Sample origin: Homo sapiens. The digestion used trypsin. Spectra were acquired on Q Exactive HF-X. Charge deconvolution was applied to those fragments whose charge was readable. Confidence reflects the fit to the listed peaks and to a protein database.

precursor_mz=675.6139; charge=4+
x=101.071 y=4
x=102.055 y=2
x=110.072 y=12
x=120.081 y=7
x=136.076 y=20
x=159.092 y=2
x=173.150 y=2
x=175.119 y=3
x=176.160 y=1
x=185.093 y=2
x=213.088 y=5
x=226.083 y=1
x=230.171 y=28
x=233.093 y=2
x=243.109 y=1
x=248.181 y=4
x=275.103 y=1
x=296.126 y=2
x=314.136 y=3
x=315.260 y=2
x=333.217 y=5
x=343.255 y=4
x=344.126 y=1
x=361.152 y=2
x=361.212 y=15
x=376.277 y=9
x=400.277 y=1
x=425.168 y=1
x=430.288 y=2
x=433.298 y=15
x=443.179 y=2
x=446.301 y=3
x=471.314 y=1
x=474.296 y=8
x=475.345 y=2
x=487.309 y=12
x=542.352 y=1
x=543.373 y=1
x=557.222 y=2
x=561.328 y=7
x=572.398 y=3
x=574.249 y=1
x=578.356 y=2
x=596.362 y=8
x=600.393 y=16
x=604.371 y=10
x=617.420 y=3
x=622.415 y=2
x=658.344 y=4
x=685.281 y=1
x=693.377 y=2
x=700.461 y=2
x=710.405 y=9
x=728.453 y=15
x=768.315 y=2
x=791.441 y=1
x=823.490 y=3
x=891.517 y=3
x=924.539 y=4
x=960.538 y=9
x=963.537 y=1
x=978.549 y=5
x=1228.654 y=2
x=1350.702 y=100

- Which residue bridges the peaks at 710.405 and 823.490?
  Delta = 113.085; match: leucine or isoleucine (L/I) (residue mass 113.084).

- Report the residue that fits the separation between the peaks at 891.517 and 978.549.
  The gap comes to 87.032. The residue that fits is serine (S), residue mass 87.032.

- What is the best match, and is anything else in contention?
  [TMT6plex]-ISGLQYSIPDTENQTLNYGK[TMT6plex]
Match confidence: very strong
Could also be: none found

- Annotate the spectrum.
  101.071 (immonium Q), 102.055 (immonium E), 136.076 (immonium Y), 230.171 (intact tag), 296.126 (int. PDT-H2O), 314.136 (int. PDT), 315.260 (a1), 343.255 (b1), 376.277 (y1), 430.288 (b2), 433.298 (y2), 443.179 (int. PDTE), 487.309 (b3), 557.222 (int. PDTEN), 572.398 (a4), 578.356 (y3-H2O), 596.362 (y3), 600.393 (b4), 685.281 (int. PDTENQ), 693.377 (y4-NH3), 700.461 (a5), 710.405 (y4), 728.453 (b5), 823.490 (y5), 891.517 (b6), 924.539 (y6), 960.538 (b7-H2O), 978.549 (b7)